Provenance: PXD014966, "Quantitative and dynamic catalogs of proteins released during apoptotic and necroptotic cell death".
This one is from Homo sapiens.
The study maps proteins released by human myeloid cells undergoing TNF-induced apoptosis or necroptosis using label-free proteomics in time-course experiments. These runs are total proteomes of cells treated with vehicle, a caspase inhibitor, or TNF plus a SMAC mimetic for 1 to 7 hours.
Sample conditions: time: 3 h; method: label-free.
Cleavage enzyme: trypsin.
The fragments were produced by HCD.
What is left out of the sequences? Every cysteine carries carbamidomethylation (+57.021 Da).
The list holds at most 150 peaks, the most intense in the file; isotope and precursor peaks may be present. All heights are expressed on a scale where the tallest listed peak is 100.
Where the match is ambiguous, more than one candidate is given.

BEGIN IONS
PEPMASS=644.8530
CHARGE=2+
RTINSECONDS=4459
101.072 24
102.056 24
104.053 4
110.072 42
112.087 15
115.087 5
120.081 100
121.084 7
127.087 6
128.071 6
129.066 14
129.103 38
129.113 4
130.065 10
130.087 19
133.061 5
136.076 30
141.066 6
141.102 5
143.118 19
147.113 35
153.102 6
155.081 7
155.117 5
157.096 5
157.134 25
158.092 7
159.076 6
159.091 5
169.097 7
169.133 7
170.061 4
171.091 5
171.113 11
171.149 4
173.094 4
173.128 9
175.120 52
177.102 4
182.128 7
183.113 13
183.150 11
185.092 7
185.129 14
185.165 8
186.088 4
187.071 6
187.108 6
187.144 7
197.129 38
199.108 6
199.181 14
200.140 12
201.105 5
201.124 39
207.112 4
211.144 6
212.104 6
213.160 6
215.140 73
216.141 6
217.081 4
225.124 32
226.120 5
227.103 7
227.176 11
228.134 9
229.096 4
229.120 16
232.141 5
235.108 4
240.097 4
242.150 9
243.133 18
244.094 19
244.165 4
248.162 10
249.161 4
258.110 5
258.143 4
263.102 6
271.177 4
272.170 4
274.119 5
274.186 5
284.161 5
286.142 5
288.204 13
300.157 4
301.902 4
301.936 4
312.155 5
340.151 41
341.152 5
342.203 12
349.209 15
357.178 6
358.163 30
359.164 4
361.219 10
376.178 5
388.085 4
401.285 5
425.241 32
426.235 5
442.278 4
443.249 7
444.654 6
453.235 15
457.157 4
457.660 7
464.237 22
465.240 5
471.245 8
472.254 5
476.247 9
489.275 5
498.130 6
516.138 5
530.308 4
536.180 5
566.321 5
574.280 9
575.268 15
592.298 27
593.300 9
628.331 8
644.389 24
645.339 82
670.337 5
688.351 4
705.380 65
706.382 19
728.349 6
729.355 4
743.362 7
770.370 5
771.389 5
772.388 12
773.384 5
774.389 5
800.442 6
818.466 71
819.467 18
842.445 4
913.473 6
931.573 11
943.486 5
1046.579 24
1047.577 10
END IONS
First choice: ELDILLQDTTK
Chance of being right: 99%
Modified residues: none | Theoretical neutral mass: 1287.6922 Da | Precursor error: -0.6 ppm | Matched intensity: 38% | Backbone bonds with an ion: 9 of 10 | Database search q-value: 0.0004 | Species: Homo sapiens | Order taken from the database: E1-L2
Peak identities: 147.113 y1, 248.162 y2, 349.209 y3, 464.237 y4, 592.298 y5, 705.380 y6, 818.466 y7, 1046.579 y9, 243.133 b2, 358.163 b3, 471.245 b4, 129.103 y1-H2O, 130.087 y1-NH3, 574.280 y5-H2O, 575.268 y5-NH3, 688.351 y6-NH3, 225.124 b2-H2O, 340.151 b3-H2O, 453.235 b4-H2O, 566.321 b5-H2O, 102.056 a1, 215.140 a2, 443.249 a4, 342.203 int. LDI, 357.178 int. LQD, 101.072 Q immonium, 216.141 a2 isotope, 341.152 b3-H2O isotope, 359.164 b3 isotope, 465.240 y4 isotope, 593.300 y5 isotope, 706.382 y6 isotope, 819.467 y7 isotope, 1047.577 y9 isotope